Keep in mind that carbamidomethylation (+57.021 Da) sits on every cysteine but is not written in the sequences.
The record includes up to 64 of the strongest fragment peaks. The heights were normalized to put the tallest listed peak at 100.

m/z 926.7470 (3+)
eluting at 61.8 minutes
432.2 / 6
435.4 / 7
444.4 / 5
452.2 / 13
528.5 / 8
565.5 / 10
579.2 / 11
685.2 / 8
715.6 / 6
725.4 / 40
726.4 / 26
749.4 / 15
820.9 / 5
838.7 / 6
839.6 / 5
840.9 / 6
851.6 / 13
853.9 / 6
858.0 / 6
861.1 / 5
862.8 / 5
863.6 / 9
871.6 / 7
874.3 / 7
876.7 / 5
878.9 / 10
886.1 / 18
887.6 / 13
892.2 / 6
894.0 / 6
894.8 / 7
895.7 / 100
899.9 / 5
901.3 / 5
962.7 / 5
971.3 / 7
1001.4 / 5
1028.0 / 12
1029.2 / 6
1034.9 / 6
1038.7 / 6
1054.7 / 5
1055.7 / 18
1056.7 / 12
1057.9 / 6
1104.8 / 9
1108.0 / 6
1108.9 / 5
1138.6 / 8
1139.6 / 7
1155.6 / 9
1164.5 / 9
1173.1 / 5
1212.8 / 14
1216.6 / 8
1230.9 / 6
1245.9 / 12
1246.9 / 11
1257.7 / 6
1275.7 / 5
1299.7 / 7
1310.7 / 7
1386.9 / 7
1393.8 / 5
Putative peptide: NLKPVCGTDGSTYSNECGICLYNR
Confidence: 90%
Modified residues: only the fixed ones
Calculated mass: 2777.2207 Da
Error: -0.6 ppm
Explained intensity: 38%
Cleavages seen: 9 of 23
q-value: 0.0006
Organism: Gallus gallus
Observed mass: 2777.219 Da
Order not shown by the fragments: N1-T12, S14-E16, N23-R24
Marked peaks: 452.2: y3+, 565.5: y4+, 725.4: y5+, 838.7: y6+, 895.7: y7+, 1055.7: y8+, 528.5: y8++, 1230.9: b12+, 1393.8: b13+, 862.8: b16++, 971.3: b18++, 1245.9: b22++, 1056.7: y8+ isotope

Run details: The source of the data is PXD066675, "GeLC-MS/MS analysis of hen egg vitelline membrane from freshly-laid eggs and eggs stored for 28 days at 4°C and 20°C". The biological source of the sample is Gallus gallus. The proteins were cleaved with trypsin. Mass spectrometer used: LTQ Orbitrap Velos. Fragment tolerance: 0.5 m/z.